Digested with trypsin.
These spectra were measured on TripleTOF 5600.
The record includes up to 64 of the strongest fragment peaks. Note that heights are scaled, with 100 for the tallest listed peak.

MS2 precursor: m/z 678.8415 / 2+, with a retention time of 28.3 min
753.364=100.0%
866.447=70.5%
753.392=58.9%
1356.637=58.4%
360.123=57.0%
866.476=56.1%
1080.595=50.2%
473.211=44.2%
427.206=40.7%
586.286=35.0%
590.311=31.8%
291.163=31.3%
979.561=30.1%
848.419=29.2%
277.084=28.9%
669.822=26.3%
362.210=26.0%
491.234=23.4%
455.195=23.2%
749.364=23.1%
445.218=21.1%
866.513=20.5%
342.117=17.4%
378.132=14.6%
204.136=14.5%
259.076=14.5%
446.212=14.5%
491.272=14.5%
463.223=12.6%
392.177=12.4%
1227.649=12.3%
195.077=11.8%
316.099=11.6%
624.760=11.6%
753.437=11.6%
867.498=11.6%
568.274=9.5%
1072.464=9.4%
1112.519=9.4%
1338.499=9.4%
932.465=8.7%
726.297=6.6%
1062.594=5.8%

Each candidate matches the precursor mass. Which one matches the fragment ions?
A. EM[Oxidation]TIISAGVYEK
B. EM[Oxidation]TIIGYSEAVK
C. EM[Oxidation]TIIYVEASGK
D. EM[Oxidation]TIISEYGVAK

C, EM[Oxidation]TIIYVEASGK. Matching b and y ions: 7 for A, 7 for B, 12 for C and 7 for D.

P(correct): 0.99
What each peak is:
y2	204.136
b2-H2O	259.076
b2	277.084
y3	291.163
b3-H2O	360.123
y4	362.210
b3	378.132
YVEA internal	463.223
b4-H2O	473.211
b5-H2O	586.286
y6	590.311
parent-H2O++	669.822
b6-H2O	749.364
y7	753.364
b7-H2O	848.419
b7	866.447
y8	866.476
y9	979.561
y10-H2O	1062.594
y10	1080.595
y11	1227.649